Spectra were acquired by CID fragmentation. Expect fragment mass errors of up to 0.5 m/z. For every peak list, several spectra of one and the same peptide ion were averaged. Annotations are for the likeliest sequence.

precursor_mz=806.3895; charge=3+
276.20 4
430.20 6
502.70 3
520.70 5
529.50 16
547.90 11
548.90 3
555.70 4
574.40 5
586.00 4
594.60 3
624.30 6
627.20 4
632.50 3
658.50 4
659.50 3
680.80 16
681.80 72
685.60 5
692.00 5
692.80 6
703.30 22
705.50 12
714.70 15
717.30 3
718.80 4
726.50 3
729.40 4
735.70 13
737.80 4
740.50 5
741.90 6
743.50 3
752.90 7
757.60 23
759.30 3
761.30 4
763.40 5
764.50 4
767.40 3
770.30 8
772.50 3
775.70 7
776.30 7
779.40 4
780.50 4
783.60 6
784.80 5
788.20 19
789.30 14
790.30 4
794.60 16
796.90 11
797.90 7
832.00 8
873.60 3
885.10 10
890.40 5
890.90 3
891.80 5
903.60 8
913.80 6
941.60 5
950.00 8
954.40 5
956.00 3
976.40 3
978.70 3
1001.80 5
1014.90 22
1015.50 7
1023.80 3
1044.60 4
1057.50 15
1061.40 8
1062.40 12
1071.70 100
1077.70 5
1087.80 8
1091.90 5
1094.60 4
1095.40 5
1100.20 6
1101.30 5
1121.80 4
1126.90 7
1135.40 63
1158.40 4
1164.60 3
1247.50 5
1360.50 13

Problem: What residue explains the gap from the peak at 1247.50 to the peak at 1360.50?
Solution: Gap 113.00: leucine or isoleucine (L/I), residue mass 113.08.

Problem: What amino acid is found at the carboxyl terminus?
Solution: That is glutamate (E).

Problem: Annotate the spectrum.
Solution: 276.20 is y2 | 1057.50 is y9 | 529.50 is y9^2 | 1247.50 is b11 | 1360.50 is b12 | 680.80 is b12^2 | 1014.90 is b18^2 | 1071.70 is b19^2 | 1135.40 is b20^2 | 717.30 is y6-H2O | 627.20 is b6-NH3 | 1062.40 is b19-H2O^2

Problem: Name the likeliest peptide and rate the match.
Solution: DQGLTEEDIVFLPQPDKCIQE
Confidence: 99%
Not ruled out: none found